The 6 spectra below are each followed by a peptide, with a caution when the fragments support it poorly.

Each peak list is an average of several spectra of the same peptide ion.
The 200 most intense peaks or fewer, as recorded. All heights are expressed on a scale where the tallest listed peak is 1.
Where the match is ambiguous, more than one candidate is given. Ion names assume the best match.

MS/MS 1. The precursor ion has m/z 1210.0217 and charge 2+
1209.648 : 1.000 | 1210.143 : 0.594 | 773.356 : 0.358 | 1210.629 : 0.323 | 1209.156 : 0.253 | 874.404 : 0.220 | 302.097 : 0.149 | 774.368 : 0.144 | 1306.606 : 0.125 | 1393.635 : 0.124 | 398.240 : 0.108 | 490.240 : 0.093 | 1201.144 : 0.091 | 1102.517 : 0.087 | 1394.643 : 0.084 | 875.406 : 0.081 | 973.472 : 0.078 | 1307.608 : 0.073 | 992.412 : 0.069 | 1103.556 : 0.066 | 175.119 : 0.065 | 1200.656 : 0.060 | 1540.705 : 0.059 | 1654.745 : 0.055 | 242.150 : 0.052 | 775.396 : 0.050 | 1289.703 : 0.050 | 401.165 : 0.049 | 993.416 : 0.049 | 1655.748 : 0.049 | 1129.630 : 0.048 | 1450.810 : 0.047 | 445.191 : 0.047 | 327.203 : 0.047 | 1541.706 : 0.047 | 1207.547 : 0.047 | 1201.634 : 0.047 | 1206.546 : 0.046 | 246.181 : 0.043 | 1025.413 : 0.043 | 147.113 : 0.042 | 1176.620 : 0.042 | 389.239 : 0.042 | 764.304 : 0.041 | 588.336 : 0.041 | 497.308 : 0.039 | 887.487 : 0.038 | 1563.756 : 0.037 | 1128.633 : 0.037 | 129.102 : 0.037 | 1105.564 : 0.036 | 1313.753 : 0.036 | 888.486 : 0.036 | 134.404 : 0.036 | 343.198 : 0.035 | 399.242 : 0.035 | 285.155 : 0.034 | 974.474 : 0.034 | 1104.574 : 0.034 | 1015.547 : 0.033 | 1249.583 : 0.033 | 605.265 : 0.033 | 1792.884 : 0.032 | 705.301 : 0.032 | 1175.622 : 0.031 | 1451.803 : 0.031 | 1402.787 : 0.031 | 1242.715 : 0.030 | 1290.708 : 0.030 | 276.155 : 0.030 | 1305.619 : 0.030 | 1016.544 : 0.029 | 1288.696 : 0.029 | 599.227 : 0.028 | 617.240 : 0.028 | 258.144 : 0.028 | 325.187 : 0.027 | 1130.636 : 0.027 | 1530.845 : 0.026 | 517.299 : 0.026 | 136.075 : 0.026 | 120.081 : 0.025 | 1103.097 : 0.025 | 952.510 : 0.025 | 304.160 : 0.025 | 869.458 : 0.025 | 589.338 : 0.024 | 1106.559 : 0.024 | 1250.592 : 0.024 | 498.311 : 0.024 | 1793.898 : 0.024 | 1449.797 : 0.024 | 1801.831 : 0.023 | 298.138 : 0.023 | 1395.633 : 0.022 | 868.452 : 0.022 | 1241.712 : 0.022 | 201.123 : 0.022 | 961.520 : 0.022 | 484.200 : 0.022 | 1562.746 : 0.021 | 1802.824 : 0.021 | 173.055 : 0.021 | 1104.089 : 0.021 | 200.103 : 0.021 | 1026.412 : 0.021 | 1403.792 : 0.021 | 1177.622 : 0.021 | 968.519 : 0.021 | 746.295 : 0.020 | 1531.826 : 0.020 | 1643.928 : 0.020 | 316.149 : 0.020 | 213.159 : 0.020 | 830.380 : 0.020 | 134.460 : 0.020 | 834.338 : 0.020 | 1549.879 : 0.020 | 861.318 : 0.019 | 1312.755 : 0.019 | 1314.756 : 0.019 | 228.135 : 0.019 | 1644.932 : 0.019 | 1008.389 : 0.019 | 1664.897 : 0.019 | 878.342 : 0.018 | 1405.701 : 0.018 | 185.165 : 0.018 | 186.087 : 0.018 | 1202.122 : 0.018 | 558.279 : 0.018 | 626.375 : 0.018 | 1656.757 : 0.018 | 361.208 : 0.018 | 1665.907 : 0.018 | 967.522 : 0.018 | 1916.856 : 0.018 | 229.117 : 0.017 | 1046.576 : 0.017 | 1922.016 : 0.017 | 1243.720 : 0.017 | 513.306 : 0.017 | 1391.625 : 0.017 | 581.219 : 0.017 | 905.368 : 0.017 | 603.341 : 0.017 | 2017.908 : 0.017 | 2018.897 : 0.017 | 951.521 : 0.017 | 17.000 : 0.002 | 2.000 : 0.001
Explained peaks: 175.119 [y1] | 304.160 [y2] | 490.240 [y3] | 605.265 [y4] | 773.356 [y6] | 874.404 [y7] | 973.472 [y8] | 1102.517 [y9] | 1249.583 [y10] | 1306.606 [y11] | 1393.635 [y12] | 1540.705 [y13] | 173.055 [b2] | 302.097 [b3] | 401.165 [b4] | 617.240 [b6] | 764.304 [b7] | 484.200 [b5-H2O] | 599.227 [b6-H2O] | 746.295 [b7-H2O] | 861.318 [b8-H2O] | 1008.389 [b9-H2O] | 201.123 [VT internal] | 229.117 [EV internal] | 298.138 [VTD-H2O internal] | 316.149 [VTD internal] | 445.191 [EVTD internal] | 120.081 [imm(F)] | 774.368 [y6 isotope] | 875.406 [y7 isotope] | 974.474 [y8 isotope] | 1250.592 [y10 isotope] | 1307.608 [y11 isotope] | 1394.643 [y12 isotope] | 1395.633 [y12 2nd isotope] | 1541.706 [y13 isotope]
Peptide call: DGEVTDFN[+0.9840]FSGFEVTPADWER, 99%
Stretches of unproven order: D1-G2, T5-D6, P16-A17

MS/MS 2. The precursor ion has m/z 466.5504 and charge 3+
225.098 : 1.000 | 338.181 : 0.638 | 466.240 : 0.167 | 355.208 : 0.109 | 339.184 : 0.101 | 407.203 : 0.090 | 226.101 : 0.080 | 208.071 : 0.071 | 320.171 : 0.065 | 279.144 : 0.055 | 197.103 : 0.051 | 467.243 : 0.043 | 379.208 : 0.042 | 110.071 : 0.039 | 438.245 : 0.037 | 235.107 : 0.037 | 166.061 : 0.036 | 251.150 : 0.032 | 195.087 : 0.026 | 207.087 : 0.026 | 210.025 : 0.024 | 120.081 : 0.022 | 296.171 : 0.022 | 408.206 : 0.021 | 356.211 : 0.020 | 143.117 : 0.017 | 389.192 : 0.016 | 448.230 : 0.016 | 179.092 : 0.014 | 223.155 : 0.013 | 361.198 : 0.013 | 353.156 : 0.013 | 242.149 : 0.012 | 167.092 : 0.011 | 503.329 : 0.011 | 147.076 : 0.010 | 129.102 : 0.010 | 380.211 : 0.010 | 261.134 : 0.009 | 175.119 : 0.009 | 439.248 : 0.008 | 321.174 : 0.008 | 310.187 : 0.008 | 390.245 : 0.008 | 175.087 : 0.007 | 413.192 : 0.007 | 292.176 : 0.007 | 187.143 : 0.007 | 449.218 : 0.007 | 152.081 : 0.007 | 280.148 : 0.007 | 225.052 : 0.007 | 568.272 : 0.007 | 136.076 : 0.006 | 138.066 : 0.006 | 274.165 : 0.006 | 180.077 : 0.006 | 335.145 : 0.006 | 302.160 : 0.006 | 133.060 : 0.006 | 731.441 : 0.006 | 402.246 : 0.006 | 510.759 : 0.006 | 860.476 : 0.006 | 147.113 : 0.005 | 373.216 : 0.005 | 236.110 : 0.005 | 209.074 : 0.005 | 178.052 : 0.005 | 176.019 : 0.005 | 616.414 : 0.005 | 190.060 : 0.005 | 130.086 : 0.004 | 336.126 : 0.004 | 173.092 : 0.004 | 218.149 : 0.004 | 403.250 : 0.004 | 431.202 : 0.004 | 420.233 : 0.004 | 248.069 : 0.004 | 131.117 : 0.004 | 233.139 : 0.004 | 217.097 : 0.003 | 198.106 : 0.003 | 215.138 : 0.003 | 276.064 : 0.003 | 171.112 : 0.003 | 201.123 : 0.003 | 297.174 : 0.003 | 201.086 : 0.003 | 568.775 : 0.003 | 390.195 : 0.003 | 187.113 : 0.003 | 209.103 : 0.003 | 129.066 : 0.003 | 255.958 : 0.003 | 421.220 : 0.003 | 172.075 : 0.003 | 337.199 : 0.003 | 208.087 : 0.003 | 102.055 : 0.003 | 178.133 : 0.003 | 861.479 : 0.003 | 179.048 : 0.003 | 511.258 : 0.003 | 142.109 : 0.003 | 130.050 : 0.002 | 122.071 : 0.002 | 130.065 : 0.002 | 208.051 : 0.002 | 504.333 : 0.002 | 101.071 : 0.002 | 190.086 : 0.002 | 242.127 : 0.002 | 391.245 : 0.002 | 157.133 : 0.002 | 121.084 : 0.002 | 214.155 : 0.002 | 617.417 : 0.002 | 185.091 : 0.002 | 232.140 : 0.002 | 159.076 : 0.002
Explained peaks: 147.113 [y1] | 390.245 [y3] | 503.329 [y4] | 616.414 [y5] | 731.441 [y6] | 860.476 [y7] | 510.759 [y8++] | 568.272 [y9++] | 129.102 [y1-H2O] | 130.086 [y1-NH3] | 373.216 [y3-NH3] | 187.113 [y3-NH3++] | 235.107 [a2] | 102.055 [imm(E)] | 120.081 [imm(F)] | 121.084 [imm(F) isotope] | 236.110 [a2 isotope] | 391.245 [y3 isotope] | 504.333 [y4 isotope] | 511.258 [y8++ isotope] | 568.775 [y9++ isotope] | 617.417 [y5 isotope] | 861.479 [y7 isotope]
Peptide call: DFN[+0.9840]C[+57.0215]EDIISRK, 60%

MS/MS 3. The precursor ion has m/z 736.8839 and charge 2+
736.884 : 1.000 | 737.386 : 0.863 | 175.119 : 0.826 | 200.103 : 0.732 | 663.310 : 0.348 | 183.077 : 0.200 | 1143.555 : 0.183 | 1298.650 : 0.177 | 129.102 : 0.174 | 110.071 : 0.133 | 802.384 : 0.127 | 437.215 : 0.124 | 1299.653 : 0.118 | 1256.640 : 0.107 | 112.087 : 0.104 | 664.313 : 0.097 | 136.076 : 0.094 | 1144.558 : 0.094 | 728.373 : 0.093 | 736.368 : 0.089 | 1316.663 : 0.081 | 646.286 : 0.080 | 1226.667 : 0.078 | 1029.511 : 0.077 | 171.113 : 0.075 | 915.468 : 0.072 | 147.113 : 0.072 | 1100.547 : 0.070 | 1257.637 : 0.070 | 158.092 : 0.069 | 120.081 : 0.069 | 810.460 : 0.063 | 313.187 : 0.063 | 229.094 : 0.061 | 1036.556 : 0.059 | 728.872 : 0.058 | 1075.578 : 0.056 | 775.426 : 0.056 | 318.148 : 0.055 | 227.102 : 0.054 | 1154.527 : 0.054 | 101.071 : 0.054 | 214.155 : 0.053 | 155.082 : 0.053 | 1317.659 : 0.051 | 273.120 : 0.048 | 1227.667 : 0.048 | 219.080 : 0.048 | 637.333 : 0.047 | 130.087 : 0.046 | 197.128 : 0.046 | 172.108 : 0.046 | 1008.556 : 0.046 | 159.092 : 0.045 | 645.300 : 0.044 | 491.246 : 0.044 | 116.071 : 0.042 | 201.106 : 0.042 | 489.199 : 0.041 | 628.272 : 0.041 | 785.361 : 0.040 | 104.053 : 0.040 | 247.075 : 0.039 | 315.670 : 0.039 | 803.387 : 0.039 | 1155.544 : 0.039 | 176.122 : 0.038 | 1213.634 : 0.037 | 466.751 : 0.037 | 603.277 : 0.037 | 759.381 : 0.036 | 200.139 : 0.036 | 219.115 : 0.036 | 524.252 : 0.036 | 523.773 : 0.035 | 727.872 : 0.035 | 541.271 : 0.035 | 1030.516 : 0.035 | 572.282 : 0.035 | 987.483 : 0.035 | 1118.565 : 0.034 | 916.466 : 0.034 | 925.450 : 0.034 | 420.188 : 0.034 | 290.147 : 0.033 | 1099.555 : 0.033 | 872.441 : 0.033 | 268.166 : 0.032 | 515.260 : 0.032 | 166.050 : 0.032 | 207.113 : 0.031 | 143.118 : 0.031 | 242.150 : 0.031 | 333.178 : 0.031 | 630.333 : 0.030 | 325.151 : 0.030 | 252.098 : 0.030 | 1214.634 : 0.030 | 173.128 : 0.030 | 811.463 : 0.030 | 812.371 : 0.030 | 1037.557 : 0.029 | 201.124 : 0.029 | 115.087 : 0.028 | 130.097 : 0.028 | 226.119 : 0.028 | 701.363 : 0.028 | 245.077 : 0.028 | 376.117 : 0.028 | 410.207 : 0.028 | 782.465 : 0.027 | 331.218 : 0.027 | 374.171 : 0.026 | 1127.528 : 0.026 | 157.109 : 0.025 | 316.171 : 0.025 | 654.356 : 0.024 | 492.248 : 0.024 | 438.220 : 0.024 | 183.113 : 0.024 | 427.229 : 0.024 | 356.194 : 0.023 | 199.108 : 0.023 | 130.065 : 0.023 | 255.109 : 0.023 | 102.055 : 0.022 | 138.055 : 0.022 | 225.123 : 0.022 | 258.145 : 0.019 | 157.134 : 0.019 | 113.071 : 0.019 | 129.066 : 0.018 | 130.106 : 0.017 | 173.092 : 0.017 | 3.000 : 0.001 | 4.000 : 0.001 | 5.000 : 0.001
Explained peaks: 175.119 [y1] | 290.147 [y2] | 437.215 [y3] | 663.310 [y5] | 410.207 [y6++] | 466.751 [y7++] | 523.773 [y8++] | 637.333 [y10++] | 701.363 [y11++] | 200.103 [b2] | 313.187 [b3] | 427.229 [b4] | 541.271 [b5] | 654.356 [b6] | 810.460 [b7] | 1036.556 [b9] | 1298.650 [b11] | 157.109 [y1-H2O] | 158.092 [y1-NH3] | 273.120 [y2-NH3] | 420.188 [y3-NH3] | 645.300 [y5-H2O] | 646.286 [y5-NH3] | 802.384 [y6-NH3] | 915.468 [y7-NH3] | 1029.511 [y8-NH3] | 515.260 [y8-NH3++] | 1143.555 [y9-NH3] | 572.282 [y9-NH3++] | 1256.640 [y10-NH3] | 183.077 [b2-NH3] | 524.252 [b5-NH3] | 172.108 [a2] | 782.465 [a7] | 1008.556 [a9] | 727.872 [precursor-H2O++] | 728.373 [precursor-NH3++] | 736.884 [precursor++] | 199.108 [PE-CO internal] | 214.155 [QI-CO internal] | 227.102 [PE internal] | 229.094 [NN internal] | 242.150 [QI internal] | 356.194 [QIN internal] | 374.171 [PEF internal] | 489.199 [PEFD internal] | 101.071 [imm(Q)] | 102.055 [imm(E)] | 112.087 [imm(R-NH3)] | 120.081 [imm(F)] | 176.122 [y1 isotope] | 201.106 [b2 isotope] | 438.220 [y3 isotope] | 664.313 [y5 isotope] | 728.872 [precursor-NH3++ isotope] | 737.386 [precursor++ isotope] | 803.387 [y6-NH3 isotope] | 811.463 [b7 isotope] | 916.466 [y7-NH3 isotope] | 1030.516 [y8-NH3 isotope] | 1037.557 [b9 isotope] | 1144.558 [y9-NH3 isotope] | 1257.637 [y10-NH3 isotope] | 1299.653 [b11 isotope]
Peptide call: AQINNIRPEFDR, 99%
Stretches of unproven order: P8-E9

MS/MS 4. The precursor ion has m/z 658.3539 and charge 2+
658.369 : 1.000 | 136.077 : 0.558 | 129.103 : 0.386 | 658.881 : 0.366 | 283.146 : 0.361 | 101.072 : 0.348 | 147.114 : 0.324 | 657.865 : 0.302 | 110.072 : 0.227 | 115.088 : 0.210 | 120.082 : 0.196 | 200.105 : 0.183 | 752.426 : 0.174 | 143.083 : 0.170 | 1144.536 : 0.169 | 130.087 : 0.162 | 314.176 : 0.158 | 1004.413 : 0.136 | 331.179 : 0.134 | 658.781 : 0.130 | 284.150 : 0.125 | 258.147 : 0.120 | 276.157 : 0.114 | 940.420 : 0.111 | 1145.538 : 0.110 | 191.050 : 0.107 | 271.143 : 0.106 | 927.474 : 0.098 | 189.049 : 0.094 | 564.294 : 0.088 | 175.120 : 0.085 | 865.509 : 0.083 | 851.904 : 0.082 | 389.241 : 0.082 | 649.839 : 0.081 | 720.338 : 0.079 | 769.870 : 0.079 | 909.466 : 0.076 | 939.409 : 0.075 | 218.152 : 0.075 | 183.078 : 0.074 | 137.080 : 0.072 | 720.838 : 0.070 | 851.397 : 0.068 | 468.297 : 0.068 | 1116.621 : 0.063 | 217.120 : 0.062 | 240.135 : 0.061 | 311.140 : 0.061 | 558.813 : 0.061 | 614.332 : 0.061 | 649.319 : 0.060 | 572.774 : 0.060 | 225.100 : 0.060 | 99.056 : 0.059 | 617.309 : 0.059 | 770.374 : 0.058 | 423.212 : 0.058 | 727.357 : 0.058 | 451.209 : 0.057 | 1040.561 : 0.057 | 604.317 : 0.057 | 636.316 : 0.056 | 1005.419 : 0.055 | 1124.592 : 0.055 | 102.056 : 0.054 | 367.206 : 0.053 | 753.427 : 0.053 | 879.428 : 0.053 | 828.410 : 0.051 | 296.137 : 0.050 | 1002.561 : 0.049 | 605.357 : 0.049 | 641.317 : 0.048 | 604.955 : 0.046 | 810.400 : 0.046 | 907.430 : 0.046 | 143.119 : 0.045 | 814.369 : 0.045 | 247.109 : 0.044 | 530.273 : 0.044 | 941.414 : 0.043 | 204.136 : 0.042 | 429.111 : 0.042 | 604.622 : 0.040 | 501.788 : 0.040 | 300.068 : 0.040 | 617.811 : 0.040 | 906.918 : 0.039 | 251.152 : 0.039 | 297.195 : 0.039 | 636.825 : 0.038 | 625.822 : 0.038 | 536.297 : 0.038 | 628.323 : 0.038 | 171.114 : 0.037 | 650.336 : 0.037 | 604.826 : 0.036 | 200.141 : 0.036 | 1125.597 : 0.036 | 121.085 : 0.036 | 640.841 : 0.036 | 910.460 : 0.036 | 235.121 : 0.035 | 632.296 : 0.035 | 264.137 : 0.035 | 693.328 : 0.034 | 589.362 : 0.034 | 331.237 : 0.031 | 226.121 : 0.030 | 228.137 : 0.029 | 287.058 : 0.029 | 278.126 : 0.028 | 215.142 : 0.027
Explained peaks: 147.114 [y1] | 276.157 [y2] | 389.241 [y3] | 589.362 [y5] | 752.426 [y6] | 865.509 [y7] | 1002.561 [y8] | 501.788 [y8++] | 1116.621 [y9] | 558.813 [y9++] | 200.105 [b2] | 451.209 [b4] | 564.294 [b5] | 727.357 [b6] | 828.410 [b7] | 927.474 [b8] | 1040.561 [b9] | 129.103 [y1-H2O] | 130.087 [y1-NH3] | 258.147 [y2-H2O] | 614.332 [y10-NH3++] | 183.078 [b2-NH3] | 296.137 [b3-H2O] | 810.400 [b7-H2O] | 909.466 [b8-H2O] | 423.212 [a4] | 536.297 [a5] | 101.072 [imm(Q)] | 102.056 [imm(E)] | 110.072 [imm(H)] | 136.077 [imm(Y)] | 137.080 [imm(Y) isotope] | 753.427 [y6 isotope] | 910.460 [b8-H2O isotope]
Peptide call: AQNHLYTVLEK, 99%
Stretches of unproven order: A1-Q2

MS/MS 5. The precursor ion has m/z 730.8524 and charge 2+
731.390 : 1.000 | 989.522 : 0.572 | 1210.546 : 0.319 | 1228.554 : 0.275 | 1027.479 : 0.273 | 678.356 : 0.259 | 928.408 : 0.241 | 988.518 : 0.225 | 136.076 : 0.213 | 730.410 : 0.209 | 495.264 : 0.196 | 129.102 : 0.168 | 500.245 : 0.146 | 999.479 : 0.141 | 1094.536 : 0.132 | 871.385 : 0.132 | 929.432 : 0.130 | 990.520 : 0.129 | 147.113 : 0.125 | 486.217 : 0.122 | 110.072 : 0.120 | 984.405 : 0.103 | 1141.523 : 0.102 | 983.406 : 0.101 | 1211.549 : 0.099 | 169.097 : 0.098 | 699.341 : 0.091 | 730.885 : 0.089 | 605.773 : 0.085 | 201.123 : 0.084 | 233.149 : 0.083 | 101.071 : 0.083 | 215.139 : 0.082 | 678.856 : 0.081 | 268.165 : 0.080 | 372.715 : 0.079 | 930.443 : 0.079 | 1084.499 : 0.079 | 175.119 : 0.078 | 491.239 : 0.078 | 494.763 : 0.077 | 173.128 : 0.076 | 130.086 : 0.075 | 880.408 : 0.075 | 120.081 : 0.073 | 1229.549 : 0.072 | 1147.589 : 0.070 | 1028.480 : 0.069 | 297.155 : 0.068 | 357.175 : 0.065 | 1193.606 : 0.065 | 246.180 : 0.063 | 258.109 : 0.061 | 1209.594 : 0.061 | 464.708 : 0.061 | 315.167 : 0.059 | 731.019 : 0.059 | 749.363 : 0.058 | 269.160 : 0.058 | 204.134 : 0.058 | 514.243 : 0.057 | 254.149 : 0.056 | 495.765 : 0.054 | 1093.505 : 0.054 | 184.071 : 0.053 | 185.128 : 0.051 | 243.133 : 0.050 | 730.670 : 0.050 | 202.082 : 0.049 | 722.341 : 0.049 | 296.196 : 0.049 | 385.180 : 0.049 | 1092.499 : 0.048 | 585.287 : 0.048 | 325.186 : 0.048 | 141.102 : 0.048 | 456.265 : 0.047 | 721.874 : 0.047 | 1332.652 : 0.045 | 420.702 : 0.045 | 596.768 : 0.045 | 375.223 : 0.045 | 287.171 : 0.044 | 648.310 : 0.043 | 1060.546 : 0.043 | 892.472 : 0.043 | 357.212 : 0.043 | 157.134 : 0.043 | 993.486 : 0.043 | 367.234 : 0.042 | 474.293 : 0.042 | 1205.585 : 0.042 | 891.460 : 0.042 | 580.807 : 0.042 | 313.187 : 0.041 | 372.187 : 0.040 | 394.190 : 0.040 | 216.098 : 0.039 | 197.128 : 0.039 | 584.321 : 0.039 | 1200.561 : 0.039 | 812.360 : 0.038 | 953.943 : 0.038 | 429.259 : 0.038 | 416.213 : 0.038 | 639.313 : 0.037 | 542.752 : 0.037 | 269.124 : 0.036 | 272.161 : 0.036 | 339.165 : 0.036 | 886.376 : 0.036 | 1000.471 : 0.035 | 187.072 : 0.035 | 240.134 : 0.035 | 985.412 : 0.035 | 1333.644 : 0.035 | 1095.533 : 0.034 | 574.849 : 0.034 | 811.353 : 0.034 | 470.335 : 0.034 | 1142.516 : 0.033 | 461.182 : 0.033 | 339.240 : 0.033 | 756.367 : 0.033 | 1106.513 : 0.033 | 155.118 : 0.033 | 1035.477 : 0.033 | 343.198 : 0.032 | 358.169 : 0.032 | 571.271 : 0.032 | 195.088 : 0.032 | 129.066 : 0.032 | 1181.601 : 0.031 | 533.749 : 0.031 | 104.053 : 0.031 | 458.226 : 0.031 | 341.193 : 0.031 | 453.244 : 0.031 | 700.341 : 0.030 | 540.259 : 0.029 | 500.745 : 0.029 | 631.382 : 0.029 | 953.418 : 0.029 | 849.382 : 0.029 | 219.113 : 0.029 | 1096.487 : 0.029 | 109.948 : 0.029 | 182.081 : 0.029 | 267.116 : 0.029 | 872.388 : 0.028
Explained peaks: 233.149 [y2] | 187.072 [b2] | 584.321 [b5] | 699.341 [b6] | 756.367 [b7] | 871.385 [b8] | 928.408 [b9] | 464.708 [b9++] | 1027.479 [b10] | 514.243 [b10++] | 1084.499 [b11] | 542.752 [b11++] | 1141.523 [b12] | 571.271 [b12++] | 1228.554 [b13] | 215.139 [y2-H2O] | 416.213 [y5-H2O] | 533.749 [b11-H2O++] | 1210.546 [b13-H2O] | 605.773 [b13-H2O++] | 272.161 [a3] | 999.479 [a10] | 1200.561 [a13] | 722.341 [precursor-NH3++] | 184.071 [GGS-H2O internal] | 202.082 [GGS internal] | 315.167 [GGSI internal] | 101.071 [imm(Q)] | 700.341 [b6 isotope] | 872.388 [b8 isotope] | 1000.471 [a10 isotope] | 1028.480 [b10 isotope] | 1142.516 [b12 isotope] | 1211.549 [b13-H2O isotope] | 1229.549 [b13 isotope]
Peptide call: DALRQN[+0.9840]GDGVGGSIT, 99%
Stretches of unproven order: D1-A2, L3-Q5, I14-T15

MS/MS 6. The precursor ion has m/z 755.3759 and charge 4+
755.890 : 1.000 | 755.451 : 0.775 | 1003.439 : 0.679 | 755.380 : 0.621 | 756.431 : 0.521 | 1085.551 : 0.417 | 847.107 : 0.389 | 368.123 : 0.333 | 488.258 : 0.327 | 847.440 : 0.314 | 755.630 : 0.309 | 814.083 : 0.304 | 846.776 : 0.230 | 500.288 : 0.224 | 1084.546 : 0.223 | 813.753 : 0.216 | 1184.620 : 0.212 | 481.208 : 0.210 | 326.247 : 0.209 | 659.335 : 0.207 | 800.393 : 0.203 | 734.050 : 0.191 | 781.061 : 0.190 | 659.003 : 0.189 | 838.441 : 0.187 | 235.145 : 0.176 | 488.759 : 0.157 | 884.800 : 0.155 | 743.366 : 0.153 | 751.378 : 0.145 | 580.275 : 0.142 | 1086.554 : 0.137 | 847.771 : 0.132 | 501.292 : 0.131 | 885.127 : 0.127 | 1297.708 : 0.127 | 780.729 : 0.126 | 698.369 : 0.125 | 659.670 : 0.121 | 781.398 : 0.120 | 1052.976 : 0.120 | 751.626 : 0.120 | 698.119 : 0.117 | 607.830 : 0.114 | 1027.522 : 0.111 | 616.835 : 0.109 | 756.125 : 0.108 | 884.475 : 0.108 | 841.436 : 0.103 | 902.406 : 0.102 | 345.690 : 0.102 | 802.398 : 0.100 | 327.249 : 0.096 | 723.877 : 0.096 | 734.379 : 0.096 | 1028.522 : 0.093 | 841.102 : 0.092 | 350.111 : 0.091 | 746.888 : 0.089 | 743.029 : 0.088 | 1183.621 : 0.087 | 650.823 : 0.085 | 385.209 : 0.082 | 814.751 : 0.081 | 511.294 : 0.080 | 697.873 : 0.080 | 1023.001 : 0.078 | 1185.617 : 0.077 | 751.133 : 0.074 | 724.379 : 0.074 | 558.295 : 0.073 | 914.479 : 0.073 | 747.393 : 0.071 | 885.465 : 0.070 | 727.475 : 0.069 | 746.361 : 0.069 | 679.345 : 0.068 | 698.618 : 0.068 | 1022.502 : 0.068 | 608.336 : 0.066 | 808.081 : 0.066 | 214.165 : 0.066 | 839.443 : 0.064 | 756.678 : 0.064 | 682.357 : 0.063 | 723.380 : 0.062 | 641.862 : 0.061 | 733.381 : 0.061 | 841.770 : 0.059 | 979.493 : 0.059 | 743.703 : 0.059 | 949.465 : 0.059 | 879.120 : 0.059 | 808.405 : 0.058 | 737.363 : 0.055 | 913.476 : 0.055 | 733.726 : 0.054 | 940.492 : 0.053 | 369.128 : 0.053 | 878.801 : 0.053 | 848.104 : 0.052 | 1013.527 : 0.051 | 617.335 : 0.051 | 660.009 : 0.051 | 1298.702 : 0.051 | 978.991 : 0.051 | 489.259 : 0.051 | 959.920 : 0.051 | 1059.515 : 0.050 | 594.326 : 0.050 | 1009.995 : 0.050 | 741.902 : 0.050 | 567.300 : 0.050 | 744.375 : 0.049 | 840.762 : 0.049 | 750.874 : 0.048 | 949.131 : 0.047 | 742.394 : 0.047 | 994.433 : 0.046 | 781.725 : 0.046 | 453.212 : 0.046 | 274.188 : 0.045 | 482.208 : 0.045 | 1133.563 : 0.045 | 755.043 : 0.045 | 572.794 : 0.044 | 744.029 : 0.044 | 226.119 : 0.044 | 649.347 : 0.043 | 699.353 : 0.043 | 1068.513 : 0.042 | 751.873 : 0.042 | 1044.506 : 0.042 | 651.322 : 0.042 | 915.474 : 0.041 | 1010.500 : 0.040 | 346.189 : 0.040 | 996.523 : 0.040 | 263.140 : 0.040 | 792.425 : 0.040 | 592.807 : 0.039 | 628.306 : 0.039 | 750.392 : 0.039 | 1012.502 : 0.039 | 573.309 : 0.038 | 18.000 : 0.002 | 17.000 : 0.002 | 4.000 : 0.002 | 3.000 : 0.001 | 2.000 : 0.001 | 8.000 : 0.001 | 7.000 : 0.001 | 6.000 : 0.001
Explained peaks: 345.690 [y5++] | 488.258 [y8++] | 723.877 [y12++] | 659.003 [y16+++] | 743.029 [y18+++] | 780.729 [y19+++] | 813.753 [y20+++] | 846.776 [y21+++] | 884.475 [y22+++] | 697.873 [y23++++] | 368.123 [b3] | 481.208 [b4] | 580.275 [b5] | 679.345 [b6] | 792.425 [b7] | 1044.506 [b9] | 914.479 [b15++] | 1022.502 [b17++] | 978.991 [y16-H2O++] | 350.111 [b3-H2O] | 453.212 [a4] | 750.874 [precursor-H2O++++] | 751.133 [precursor-NH3++++] | 755.380 [precursor++++] | 346.189 [y5++ isotope] | 369.128 [b3 isotope] | 482.208 [b4 isotope] | 488.759 [y8++ isotope] | 489.259 [y8++ 2nd isotope] | 659.335 [y16+++ isotope] | 659.670 [y16+++ 2nd isotope] | 660.009 [y16+++ 3rd isotope] | 698.119 [y23++++ isotope] | 698.369 [y23++++ 2nd isotope] | 698.618 [y23++++ 3rd isotope] | 724.379 [y12++ isotope] | 743.366 [y18+++ isotope] | 743.703 [y18+++ 2nd isotope] | 744.029 [y18+++ 3rd isotope] | 751.378 [precursor-NH3++++ isotope] | 751.626 [precursor-NH3++++ 2nd isotope] | 751.873 [precursor-NH3++++ 3rd isotope] | 755.630 [precursor++++ isotope] | 755.890 [precursor++++ 2nd isotope] | 781.061 [y19+++ isotope] | 781.398 [y19+++ 2nd isotope] | 781.725 [y19+++ 3rd isotope] | 814.083 [y20+++ isotope] | 847.107 [y21+++ isotope] | 847.440 [y21+++ 2nd isotope] | 847.771 [y21+++ 3rd isotope] | 884.800 [y22+++ isotope] | 885.127 [y22+++ 2nd isotope] | 885.465 [y22+++ 3rd isotope] | 979.493 [y16-H2O++ isotope] | 1023.001 [b17++ isotope]
Peptide call: DDHLVVLHDHYLDRVTDVADRFPDR, 90%
Stretches of unproven order: H8-D9, H10-D13, R14-V15, T16-D17, V18-D20, R21-R25

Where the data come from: Taxonomy: Escherichia coli. Spectra were acquired by HCD fragmentation.